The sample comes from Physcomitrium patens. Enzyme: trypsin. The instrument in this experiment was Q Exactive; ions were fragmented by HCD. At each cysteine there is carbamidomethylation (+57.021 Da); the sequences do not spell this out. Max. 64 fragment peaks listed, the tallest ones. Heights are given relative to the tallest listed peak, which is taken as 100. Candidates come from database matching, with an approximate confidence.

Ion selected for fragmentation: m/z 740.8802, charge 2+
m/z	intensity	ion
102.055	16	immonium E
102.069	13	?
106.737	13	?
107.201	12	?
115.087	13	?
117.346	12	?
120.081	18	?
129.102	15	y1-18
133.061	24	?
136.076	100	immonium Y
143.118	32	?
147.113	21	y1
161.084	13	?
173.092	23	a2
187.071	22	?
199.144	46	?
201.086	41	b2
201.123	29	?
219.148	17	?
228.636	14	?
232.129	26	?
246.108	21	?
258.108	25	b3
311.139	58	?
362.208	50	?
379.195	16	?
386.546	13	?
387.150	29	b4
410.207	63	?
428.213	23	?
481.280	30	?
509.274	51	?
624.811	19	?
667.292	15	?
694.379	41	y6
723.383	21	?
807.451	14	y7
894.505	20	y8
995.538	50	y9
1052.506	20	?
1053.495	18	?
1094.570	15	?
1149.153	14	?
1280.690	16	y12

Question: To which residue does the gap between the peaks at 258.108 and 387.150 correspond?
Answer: The interval measures 129.042 and matches glutamate (E), residue mass 129.043.

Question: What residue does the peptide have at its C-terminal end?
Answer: K (lysine).

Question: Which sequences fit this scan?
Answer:
1) AEGEVTSIN(+0.98)GVYLK (90%)

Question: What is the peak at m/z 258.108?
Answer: Assignment for m/z 258.108: b3, i.e. the first 3 residues (AEG), charge 1+.